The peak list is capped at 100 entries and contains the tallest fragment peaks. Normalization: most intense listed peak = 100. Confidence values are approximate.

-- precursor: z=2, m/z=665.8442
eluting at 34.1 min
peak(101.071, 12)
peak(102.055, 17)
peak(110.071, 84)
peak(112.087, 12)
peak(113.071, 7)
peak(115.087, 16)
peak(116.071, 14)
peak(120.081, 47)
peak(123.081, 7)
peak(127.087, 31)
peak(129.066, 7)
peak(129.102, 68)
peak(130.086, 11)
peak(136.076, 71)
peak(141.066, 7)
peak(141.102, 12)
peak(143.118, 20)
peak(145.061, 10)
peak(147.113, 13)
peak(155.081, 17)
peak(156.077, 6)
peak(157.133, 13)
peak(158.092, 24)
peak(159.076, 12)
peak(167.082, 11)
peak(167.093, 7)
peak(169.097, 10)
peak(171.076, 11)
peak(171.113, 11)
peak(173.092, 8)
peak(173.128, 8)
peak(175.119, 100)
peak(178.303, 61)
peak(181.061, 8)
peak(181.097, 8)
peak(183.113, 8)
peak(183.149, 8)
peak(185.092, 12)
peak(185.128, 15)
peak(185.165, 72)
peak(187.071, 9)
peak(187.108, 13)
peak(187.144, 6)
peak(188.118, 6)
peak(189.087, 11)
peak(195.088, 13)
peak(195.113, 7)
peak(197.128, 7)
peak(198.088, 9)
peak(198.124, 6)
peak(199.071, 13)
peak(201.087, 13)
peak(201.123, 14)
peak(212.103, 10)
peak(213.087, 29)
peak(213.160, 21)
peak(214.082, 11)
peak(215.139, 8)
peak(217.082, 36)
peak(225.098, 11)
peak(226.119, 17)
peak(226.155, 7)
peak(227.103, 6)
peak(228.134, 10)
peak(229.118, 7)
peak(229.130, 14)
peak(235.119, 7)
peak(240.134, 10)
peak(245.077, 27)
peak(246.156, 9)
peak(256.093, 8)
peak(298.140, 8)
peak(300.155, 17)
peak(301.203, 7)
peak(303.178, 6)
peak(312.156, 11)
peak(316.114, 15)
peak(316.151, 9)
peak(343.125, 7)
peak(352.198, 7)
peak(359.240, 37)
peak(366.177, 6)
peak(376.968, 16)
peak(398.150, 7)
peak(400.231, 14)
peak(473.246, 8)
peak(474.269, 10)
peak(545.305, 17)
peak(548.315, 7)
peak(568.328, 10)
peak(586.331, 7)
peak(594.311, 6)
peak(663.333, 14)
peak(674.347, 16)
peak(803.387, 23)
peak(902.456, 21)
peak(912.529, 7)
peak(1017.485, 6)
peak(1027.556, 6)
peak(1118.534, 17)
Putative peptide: IVTDVEEADLAR
Match probability: 0.99
Competing matches: none close
Modified residues: none; Monoisotopic mass: 1329.6776 Da; Precursor mass error: -2.8 ppm; Bonds covered: 10 of 11; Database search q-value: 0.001; Protein match: Uncharacterized protein (O3P69_012161, A0AAW0TF42); Protein positions: 5-16; Protein's organism: Scylla paramamosain
Marked peaks:
ion	m/z
y1	175.119
y2	246.156
y3	359.240
y4	474.269
y5	545.305
y6	674.347
y7	803.387
y8	902.456
y9	1017.485
y10	1118.534
b2	213.160
y1-NH3	158.092
y2-NH3	229.130
a2	185.165
internal-VTD-H2O	298.140
internal-ADL	300.155
internal-EAD	316.114
internal-VTD	316.151
imm(E)	102.055
imm(R-NH3)	112.087

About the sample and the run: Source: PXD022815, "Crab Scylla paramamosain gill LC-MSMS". Sample species: Scylla paramamosain. Proteins were subjected to digestion with trypsin. These are HCD spectra acquired on Orbitrap Fusion Lumos.